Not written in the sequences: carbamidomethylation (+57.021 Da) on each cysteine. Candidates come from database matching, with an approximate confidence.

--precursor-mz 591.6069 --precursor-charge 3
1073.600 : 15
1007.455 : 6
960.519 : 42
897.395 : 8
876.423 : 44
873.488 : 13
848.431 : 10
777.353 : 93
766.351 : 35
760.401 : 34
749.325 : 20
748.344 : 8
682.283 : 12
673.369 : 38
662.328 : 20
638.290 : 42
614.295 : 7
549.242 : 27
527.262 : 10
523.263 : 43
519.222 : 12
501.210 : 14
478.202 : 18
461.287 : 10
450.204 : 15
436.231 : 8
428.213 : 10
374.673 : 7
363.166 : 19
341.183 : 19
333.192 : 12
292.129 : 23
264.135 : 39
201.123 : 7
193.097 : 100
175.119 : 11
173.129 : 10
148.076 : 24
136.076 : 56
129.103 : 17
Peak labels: y1 175.119 | y6-H2O++ 374.673 | y3 436.231 | b4 478.202 | y4 523.263 | b5 549.242 | y5 638.290 | b6 662.328 | y6-H2O 748.344 | y6-NH3 749.325 | y6 766.351 | b7 777.353 | a8 848.431 | b8 876.423 | y7 897.395 | b9 1007.455
Sequence: (-17.03)-QQTHALDVMQDSFNR
Probability: 99%
Lower-ranked matches: nothing close
Modifications: cyclisation to pyroglutamate on the N-terminus | Chemical formula: C74H113N23O26S | Precursor error: +2.3 ppm | Explained intensity: 42% | Cleavages seen: 10 of 14 | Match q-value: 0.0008

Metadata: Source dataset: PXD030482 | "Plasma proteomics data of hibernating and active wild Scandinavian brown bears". This sample is of Ursus arctos arctos origin. The sample: material: blood plasma (EDTA); extract: 50K MWCO filter permeate. Protein digestion was performed with trypsin. Acquisition: HCD on Q Exactive HF.